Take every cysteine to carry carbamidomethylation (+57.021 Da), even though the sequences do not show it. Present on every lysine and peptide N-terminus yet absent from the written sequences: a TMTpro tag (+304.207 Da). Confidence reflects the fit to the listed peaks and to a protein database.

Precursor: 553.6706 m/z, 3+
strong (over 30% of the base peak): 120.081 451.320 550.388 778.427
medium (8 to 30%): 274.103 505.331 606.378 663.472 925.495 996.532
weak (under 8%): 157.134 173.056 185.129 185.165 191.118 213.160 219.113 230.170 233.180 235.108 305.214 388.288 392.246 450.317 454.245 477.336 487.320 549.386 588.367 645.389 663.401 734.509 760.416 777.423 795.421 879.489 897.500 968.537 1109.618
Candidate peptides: {"SITGDFALVK": "near certain, 99%"}
PTMs: only the fixed ones | Molecular formula: C64[13C]14H129N13[15N]4O21 | Monoisotopic mass: 1657.9900 Da | Precursor error: -0.0 ppm | Matched intensity: 96% | Cleavages seen: 9 of 9 | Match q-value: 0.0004 | From protein: Succinyl-CoA:3-ketoacid-coenzyme A transferase (OXCT1, A0A9F2KWL1) | Location: 213-222 | Organism: Python bivittatus | Order taken from the database: none
Assigned peaks: 451.320 = y1; 550.388 = y2; 663.472 = y3; 734.509 = y4; 392.246 = b1; 505.331 = b2; 606.378 = b3; 663.401 = b4; 778.427 = b5; 925.495 = b6; 996.532 = b7; 1109.618 = b8; 487.320 = b2-18; 588.367 = b3-18; 645.389 = b4-18; 760.416 = b5-18; 477.336 = a2; 897.500 = a6; 968.537 = a7; 157.134 = internal AL-28; 173.056 = internal GD; 185.129 = internal AL; 185.165 = internal LV-28; 191.118 = internal FA-28; 213.160 = internal LV; 219.113 = internal FA; 274.103 = internal TGD; 120.081 = imm. F; 305.214 = tag ion

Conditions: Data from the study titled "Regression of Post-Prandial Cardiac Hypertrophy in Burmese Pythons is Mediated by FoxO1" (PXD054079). This one is from Python bivittatus. Conditions of this sample: material: heart ventricle tissue; mixed: pooled feeding timepoints (TMT multiplex). The enzyme used for digestion was trypsin. Instrument of acquisition: Q Exactive HF-X. Peaks come from MaxQuant's processed lists, in which most multiply charged fragments are given as 1+.